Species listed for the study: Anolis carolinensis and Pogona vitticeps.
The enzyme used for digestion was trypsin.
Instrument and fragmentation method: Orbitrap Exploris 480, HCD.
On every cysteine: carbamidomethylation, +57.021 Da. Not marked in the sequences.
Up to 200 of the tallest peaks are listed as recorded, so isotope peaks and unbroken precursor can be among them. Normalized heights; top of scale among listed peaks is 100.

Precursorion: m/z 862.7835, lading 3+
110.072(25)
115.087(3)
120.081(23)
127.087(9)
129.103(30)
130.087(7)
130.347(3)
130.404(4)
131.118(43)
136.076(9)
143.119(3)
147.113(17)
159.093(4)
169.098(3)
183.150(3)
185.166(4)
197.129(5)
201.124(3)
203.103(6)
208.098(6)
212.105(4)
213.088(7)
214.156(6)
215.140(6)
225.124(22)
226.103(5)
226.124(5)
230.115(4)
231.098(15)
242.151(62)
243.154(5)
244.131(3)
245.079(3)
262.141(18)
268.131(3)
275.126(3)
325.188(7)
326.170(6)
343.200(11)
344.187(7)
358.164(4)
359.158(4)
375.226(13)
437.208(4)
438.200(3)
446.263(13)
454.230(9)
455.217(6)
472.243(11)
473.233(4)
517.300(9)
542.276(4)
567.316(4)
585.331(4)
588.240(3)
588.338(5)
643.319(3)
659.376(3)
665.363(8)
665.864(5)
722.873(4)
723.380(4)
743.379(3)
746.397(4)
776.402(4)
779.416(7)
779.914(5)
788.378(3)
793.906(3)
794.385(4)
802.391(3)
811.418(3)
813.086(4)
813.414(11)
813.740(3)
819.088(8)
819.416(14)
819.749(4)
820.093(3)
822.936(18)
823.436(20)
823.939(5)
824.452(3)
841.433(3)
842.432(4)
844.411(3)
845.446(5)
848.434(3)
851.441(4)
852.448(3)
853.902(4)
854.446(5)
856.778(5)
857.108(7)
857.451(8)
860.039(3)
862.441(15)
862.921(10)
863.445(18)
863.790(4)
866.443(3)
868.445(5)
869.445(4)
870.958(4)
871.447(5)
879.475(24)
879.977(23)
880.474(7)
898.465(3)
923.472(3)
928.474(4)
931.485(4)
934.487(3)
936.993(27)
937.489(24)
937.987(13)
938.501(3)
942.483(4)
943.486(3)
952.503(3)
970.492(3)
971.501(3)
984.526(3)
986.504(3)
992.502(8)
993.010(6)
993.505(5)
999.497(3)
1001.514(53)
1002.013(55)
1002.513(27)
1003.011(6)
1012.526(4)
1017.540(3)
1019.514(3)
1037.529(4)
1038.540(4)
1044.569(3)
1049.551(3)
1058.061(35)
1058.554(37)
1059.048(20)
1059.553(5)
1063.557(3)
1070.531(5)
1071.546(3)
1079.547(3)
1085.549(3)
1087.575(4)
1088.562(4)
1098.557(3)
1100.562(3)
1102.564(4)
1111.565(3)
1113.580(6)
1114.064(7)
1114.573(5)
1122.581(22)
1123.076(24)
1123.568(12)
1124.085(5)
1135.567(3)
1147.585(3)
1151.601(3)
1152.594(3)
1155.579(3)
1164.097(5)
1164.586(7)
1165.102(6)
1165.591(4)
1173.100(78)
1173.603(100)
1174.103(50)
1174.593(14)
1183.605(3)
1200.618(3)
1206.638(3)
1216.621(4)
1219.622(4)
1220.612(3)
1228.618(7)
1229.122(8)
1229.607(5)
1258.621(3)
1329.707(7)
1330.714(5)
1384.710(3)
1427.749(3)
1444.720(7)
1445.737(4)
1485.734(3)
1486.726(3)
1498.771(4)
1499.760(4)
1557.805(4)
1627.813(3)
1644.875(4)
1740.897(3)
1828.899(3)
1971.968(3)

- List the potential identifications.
  LQTEIEDLSIDLERANSAAAALDK
Estimated confidence: 99%
Also possible: -

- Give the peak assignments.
  129.10: y1-H2O+, 130.09: y1-NH3+, 147.11: y1+, 201.12: int. LS, 203.10: int. TE-CO, 212.11: int. QT-H2O, 213.09: int. TE-H2O, 214.16: a2+, 225.12: b2-NH3+, 230.12: int. QT, 231.10: int. TE, 242.15: b2+, 243.15: b2+ 13C, 244.13: y2-H2O+, 245.08: int. ED, 262.14: y2+, 325.19: b3-H2O+, 326.17: b3-NH3+, 343.20: b3+, 358.16: int. IED, 359.16: int. QTE, 375.23: y3+, 446.26: y4+, 454.23: b4-H2O+, 455.22: b4-NH3+, 472.24: b4+, 517.30: y5+, 567.32: b5-H2O+, 585.33: b5+, 588.34: y6+, 659.38: y7+, 665.36: y13++, 665.86: y13++ 13C, 722.87: y14++, 723.38: y14++ 13C, 746.40: y8+, 779.42: y15++, 779.91: y15++ 13C, 819.42: b14-H2O++, 822.94: y16++, 823.44: y16++ 13C, 823.94: y16++ 13C2, 842.43: y9-H2O+, 856.78: parent-H2O+++, 857.11: parent-H2O+++ 13C, 870.96: y17-NH3++, 879.48: y17++, 879.98: y17++ 13C, 880.47: y17++ 13C2, 928.47: y18-NH3++, 931.49: y10+, 936.99: y18++, 937.49: y18++ 13C, 937.99: y18++ 13C2, 942.48: b8+, 943.49: b8+ 13C, 992.50: y19-H2O++, 993.01: y19-H2O++ 13C, 993.51: y19-H2O++ 13C2, 1001.51: y19++, 1002.01: y19++ 13C, 1002.51: y19++ 13C2, 1003.01: y19++ 13C3, 1049.55: y20-NH3++, 1058.06: y20++, 1058.55: y20++ 13C, 1059.05: y20++ 13C2, 1059.55: y20++ 13C3, 1087.58: y11+, 1113.58: y21-H2O++, 1114.06: y21-NH3++, 1114.57: y21-NH3++ 13C, 1122.58: y21++, 1123.08: y21++ 13C, 1123.57: y21++ 13C2, 1164.10: y22-H2O++, 1173.10: y22++, 1173.60: y22++ 13C, 1174.10: y22++ 13C2, 1216.62: y12+, 1228.62: y23-NH3++, 1229.12: y23-NH3++ 13C, 1329.71: y13+, 1330.71: y13+ 13C, 1499.76: b13+, 1557.81: y15+, 1627.81: y16-NH3+, 1644.88: y16+, 1740.90: y17-NH3+